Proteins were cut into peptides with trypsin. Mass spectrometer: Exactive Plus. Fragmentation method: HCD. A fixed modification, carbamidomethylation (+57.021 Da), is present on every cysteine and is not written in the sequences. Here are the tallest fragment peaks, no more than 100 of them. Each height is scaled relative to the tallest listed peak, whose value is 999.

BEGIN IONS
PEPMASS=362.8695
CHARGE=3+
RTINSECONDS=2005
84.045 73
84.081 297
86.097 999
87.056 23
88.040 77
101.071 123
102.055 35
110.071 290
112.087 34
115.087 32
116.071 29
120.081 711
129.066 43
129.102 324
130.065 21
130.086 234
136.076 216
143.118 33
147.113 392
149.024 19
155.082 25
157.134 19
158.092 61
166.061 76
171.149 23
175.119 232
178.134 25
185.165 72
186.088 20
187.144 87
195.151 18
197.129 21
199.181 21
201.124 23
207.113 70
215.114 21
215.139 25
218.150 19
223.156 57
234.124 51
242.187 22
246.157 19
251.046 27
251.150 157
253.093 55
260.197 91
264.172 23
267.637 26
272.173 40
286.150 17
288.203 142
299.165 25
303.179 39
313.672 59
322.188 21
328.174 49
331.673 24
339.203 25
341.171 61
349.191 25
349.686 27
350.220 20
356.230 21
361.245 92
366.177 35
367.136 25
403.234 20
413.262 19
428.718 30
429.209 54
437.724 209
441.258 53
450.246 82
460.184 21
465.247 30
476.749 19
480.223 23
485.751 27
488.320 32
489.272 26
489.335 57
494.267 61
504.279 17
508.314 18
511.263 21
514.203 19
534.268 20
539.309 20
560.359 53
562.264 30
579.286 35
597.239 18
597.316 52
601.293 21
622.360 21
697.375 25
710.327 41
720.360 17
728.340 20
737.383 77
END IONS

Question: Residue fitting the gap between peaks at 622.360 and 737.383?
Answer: The residue matching the gap of 115.023 is aspartate (D), residue mass 115.027.

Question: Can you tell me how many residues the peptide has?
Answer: 9 residues long.

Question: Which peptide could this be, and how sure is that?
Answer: VLHDNFTIK
Confidence in the match: 0.99
Not ruled out: none in contention

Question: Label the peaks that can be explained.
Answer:
* 84.081 = imm K-NH3
* 86.097 = imm L/I
* 87.056 = imm N
* 88.040 = imm D
* 110.071 = imm H
* 120.081 = imm F
* 129.102 = y1-H2O+
* 130.086 = y1-NH3+
* 147.113 = y1+
* 185.165 = a2+
* 187.144 = internal-TI-CO
* 195.151 = b2-H2O+
* 197.129 = internal-TI-H2O
* 215.139 = internal-TI
* 223.156 = internal-LH-CO
* 242.187 = y2-H2O+
* 251.150 = internal-LH
* 253.093 = internal-HD
* 260.197 = y2+
* 350.220 = b3+
* 361.245 = y3+
* 366.177 = internal-LHD
* 367.136 = internal-HDN
* 428.718 = y7-H2O++
* 429.209 = y7-NH3++
* 437.724 = y7++
* 465.247 = b4+
* 480.223 = internal-LHDN
* 485.751 = y8-NH3++
* 494.267 = y8++
* 508.314 = y4+
* 514.203 = internal-HDNF
* 562.264 = b5-NH3+
* 579.286 = b5+
* 622.360 = y5+
* 720.360 = y6-NH3+
* 737.383 = y6+